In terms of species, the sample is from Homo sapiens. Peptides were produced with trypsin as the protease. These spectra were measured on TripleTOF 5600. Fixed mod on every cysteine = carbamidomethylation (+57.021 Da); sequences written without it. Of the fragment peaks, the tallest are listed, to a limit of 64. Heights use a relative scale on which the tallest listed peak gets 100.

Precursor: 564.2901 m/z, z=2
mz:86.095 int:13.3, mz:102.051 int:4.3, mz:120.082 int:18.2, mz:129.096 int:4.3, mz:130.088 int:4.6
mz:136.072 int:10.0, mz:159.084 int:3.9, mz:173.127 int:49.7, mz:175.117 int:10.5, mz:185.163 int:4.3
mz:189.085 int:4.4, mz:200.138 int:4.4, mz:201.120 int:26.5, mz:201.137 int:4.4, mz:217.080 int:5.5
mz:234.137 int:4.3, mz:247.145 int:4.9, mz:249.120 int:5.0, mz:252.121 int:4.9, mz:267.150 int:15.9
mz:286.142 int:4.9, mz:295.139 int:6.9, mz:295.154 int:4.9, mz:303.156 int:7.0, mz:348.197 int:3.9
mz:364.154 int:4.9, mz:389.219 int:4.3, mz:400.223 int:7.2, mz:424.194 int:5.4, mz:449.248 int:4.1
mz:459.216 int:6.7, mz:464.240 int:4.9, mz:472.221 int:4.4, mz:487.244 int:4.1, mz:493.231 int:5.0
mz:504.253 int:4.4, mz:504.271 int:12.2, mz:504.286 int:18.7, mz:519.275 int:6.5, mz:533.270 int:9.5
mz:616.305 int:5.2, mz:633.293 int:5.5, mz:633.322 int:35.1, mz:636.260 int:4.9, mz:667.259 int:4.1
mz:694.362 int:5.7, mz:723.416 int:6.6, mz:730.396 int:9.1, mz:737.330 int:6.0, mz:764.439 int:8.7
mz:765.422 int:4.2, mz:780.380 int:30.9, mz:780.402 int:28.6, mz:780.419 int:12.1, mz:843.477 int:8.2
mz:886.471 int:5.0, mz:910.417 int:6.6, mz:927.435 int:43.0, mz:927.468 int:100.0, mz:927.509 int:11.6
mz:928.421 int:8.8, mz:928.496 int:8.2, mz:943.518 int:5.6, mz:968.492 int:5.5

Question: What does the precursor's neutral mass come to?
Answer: In daltons, 1126.566, from (m/z − 1.00728) × 2.

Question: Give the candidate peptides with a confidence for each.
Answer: TVFFESLER, probability 0.98

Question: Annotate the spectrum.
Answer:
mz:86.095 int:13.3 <imm L/I>, mz:102.051 int:4.3 <none>, mz:120.082 int:18.2 <imm F>, mz:129.096 int:4.3 <none>, mz:130.088 int:4.6 <none>
mz:136.072 int:10.0 <none>, mz:159.084 int:3.9 <none>, mz:173.127 int:49.7 <a2>, mz:175.117 int:10.5 <y1>, mz:185.163 int:4.3 <none>
mz:189.085 int:4.4 <internal-ES-CO>, mz:200.138 int:4.4 <none>, mz:201.120 int:26.5 <b2>, mz:201.137 int:4.4 <none>, mz:217.080 int:5.5 <internal-ES>
mz:234.137 int:4.3 <none>, mz:247.145 int:4.9 <internal-VF>, mz:249.120 int:5.0 <none>, mz:252.121 int:4.9 <none>, mz:267.150 int:15.9 <none>
mz:286.142 int:4.9 <none>, mz:295.139 int:6.9 <none>, mz:295.154 int:4.9 <none>, mz:303.156 int:7.0 <none>, mz:348.197 int:3.9 <b3>
mz:364.154 int:4.9 <none>, mz:389.219 int:4.3 <none>, mz:400.223 int:7.2 <y3-NH3>, mz:424.194 int:5.4 <none>, mz:449.248 int:4.1 <none>
mz:459.216 int:6.7 <none>, mz:464.240 int:4.9 <y7++>, mz:472.221 int:4.4 <none>, mz:487.244 int:4.1 <y4-NH3>, mz:493.231 int:5.0 <none>
mz:504.253 int:4.4 <none>, mz:504.271 int:12.2 <y4>, mz:504.286 int:18.7 <none>, mz:519.275 int:6.5 <none>, mz:533.270 int:9.5 <none>
mz:616.305 int:5.2 <y5-NH3>, mz:633.293 int:5.5 <none>, mz:633.322 int:35.1 <y5>, mz:636.260 int:4.9 <none>, mz:667.259 int:4.1 <none>
mz:694.362 int:5.7 <none>, mz:723.416 int:6.6 <none>, mz:730.396 int:9.1 <none>, mz:737.330 int:6.0 <none>, mz:764.439 int:8.7 <none>
mz:765.422 int:4.2 <none>, mz:780.380 int:30.9 <y6>, mz:780.402 int:28.6 <none>, mz:780.419 int:12.1 <none>, mz:843.477 int:8.2 <none>
mz:886.471 int:5.0 <none>, mz:910.417 int:6.6 <y7-NH3>, mz:927.435 int:43.0 <none>, mz:927.468 int:100.0 <y7>, mz:927.509 int:11.6 <none>
mz:928.421 int:8.8 <none>, mz:928.496 int:8.2 <none>, mz:943.518 int:5.6 <none>, mz:968.492 int:5.5 <none>